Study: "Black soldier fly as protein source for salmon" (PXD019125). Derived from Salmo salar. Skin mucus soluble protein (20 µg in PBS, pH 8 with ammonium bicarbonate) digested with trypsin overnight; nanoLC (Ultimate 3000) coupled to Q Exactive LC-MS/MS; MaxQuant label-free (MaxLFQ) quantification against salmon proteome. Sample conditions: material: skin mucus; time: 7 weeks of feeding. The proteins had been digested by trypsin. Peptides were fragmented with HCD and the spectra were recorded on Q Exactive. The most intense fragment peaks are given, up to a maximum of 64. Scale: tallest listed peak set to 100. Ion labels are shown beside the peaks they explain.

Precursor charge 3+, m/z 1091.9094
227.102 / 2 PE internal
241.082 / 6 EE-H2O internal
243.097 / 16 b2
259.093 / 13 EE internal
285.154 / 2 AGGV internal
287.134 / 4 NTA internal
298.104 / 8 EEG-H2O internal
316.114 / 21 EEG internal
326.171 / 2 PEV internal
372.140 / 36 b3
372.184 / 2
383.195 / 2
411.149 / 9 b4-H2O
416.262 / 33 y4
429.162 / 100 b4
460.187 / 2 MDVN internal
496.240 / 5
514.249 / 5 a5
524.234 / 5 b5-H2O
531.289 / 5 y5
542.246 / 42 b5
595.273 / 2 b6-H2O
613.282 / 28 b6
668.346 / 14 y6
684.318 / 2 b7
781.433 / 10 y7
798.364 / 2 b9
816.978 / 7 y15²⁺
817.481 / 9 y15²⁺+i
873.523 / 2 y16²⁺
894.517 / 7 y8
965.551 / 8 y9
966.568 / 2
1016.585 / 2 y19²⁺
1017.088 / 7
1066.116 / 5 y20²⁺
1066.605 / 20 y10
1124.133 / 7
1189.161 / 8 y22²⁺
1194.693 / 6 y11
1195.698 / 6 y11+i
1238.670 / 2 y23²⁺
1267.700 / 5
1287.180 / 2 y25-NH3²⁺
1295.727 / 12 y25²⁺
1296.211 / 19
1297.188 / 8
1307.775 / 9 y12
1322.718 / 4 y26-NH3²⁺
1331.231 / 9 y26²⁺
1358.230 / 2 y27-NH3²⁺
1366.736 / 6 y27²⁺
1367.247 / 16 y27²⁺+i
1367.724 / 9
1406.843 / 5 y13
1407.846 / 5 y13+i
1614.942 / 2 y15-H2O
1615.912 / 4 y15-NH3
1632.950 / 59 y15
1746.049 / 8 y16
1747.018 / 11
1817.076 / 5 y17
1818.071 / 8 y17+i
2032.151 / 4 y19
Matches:
  [Acetyl]-AEEGIAAGGVMDVNTALPEVLKTALIHDGLAR (very high)
Elemental formula: C142H237N39O47S | Precursor error: -0.3 ppm | Matched intensity: 89% | Precursor neutral mass: 3272.706 Da